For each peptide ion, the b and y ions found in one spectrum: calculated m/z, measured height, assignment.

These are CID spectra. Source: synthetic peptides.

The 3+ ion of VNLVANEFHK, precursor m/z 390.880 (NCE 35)
147.1128 ... 1 (y(1));
214.1186 ... 20 (b(2));
327.2027 ... 7 (b(3));
337.6665 ... 1 (y(5)++);
373.1850 ... 19 (y(6)++);
426.2711 ... 1 (b(4));
431.2401 ... 2 (y(3));
479.2613 ... 58 (y(8)++);
536.2827 ... 100 (y(9)++);
560.2827 ... 2 (y(4));
674.3256 ... 2 (y(5));
745.3628 ... 7 (y(6));
844.4312 ... 2 (y(7))

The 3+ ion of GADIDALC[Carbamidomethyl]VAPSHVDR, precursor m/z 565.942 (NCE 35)
244.0928 ... 10 (b(3));
263.6403 ... 1 (y(4)++);
355.6826 ... 31 (y(6)++);
357.1768 ... 12 (b(4));
391.2012 ... 12 (y(7)++);
440.7354 ... 4 (y(8)++);
472.2038 ... 6 (b(5));
520.7507 ... 20 (y(9)++);
543.2409 ... 7 (b(6));
577.2928 ... 17 (y(10)++);
612.8113 ... 20 (y(11)++);
613.3052 ... 10 (y(5));
656.3250 ... 6 (b(7));
670.3248 ... 100 (y(12)++);
710.3580 ... 5 (y(6));
726.8668 ... 22 (y(13)++);
781.3951 ... 2 (y(7));
784.3803 ... 48 (y(14)++);
816.3557 ... 2 (b(8));
880.4636 ... 1 (y(8));
915.4241 ... 4 (b(9));
986.4612 ... 10 (b(10))

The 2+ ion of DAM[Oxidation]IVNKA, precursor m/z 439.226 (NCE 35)
187.0713 ... 10 (b(2));
218.1499 ... 11 (y(2));
332.1928 ... 45 (y(3));
334.1067 ... 57 (b(3));
346.1940 ... 58 (y(6)++);
381.7126 ... 8 (y(7)++);
394.7022 ... 100 (b(7)++);
431.2613 ... 73 (y(4));
447.1908 ... 20 (b(4));
544.3453 ... 67 (y(5));
546.2592 ... 51 (b(5));
660.3021 ... 17 (b(6));
691.3807 ... 28 (y(6));
788.3971 ... 12 (b(7))

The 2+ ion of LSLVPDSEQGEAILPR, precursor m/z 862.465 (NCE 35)
272.1717 ... 4 (y(2));
314.2074 ... 4 (b(3));
385.2558 ... 20 (y(3));
413.2758 ... 11 (b(4));
498.3398 ... 2 (y(4));
569.3770 ... 4 (y(5));
656.3306 ... 53 (y(12)++);
698.4196 ... 1 (y(6));
705.8648 ... 8 (y(13)++);
712.3876 ... 1 (b(7));
755.4410 ... 7 (y(7));
762.4069 ... 3 (y(14)++);
841.4302 ... 2 (b(8));
883.4996 ... 4 (y(8));
969.4888 ... 2 (b(9));
1012.5422 ... 3 (y(9));
1099.5742 ... 4 (y(10));
1155.5529 ... 3 (b(11));
1214.6012 ... 2 (y(11));
1226.5900 ... 2 (b(12));
1311.6539 ... 100 (y(12));
1339.6740 ... 12 (b(13));
1410.7223 ... 2 (y(13));
1452.7581 ... 8 (b(14))

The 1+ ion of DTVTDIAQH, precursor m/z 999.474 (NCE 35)
284.1353 ... 4 (y(2));
316.1503 ... 9 (b(3));
355.1725 ... 72 (y(3));
417.1980 ... 14 (b(4));
468.2565 ... 61 (y(4));
532.2249 ... 36 (b(5));
583.2834 ... 49 (y(5));
645.3090 ... 82 (b(6));
684.3311 ... 61 (y(6));
716.3461 ... 100 (b(7));
783.3995 ... 21 (y(7));
844.4047 ... 63 (b(8));
884.4472 ... 91 (y(8))

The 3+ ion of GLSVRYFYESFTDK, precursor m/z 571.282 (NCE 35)
171.1128 ... 1 (b(2));
258.1448 ... 2 (b(3));
262.1397 ... 1 (y(2));
357.2133 ... 2 (b(4));
363.1874 ... 3 (y(3));
412.2267 ... 7 (b(7)++);
445.2005 ... 11 (y(7)++);
493.7584 ... 7 (b(8)++);
510.2558 ... 7 (y(4));
513.3143 ... 4 (b(5));
518.7347 ... 6 (y(8)++);
558.2797 ... 14 (b(9)++);
597.2878 ... 13 (y(5));
600.2664 ... 2 (y(9)++);
601.7957 ... 4 (b(10)++);
675.3299 ... 3 (b(11)++);
676.3777 ... 8 (b(6));
678.3170 ... 6 (y(10)++);
725.8537 ... 3 (b(12)++);
726.3304 ... 15 (y(6));
727.8512 ... 15 (y(11)++);
771.3672 ... 100 (y(12)++);
783.3672 ... 3 (b(13)++);
823.4461 ... 3 (b(7));
889.3938 ... 10 (y(7));
986.5094 ... 1 (b(8))

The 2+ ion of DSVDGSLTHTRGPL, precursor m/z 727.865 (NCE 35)
229.1547 ... 5 (y(2));
286.1761 ... 8 (y(3));
302.1347 ... 4 (b(3));
391.2194 ... 5 (y(7)++);
417.1616 ... 8 (b(4));
442.2773 ... 27 (y(4));
447.7614 ... 4 (y(8)++);
456.7065 ... 8 (b(9)++);
474.1831 ... 4 (b(5));
491.2774 ... 8 (y(9)++);
507.2303 ... 3 (b(10)++);
519.7881 ... 100 (y(10)++);
543.3250 ... 71 (y(5));
561.2151 ... 4 (b(6));
577.3016 ... 34 (y(11)++);
585.2809 ... 17 (b(11)++);
613.7916 ... 22 (b(12)++);
626.8359 ... 27 (y(12)++);
662.3180 ... 43 (b(13)++);
670.3519 ... 100 (y(13)++);
674.2991 ... 9 (b(7));
680.3839 ... 82 (y(6));
775.3469 ... 5 (b(8));
781.4315 ... 86 (y(7));
894.5156 ... 56 (y(8));
912.4058 ... 23 (b(9));
981.5476 ... 16 (y(9));
1013.4534 ... 14 (b(10));
1038.5691 ... 36 (y(10));
1153.5961 ... 23 (y(11));
1169.5546 ... 14 (b(11));
1226.5760 ... 8 (b(12))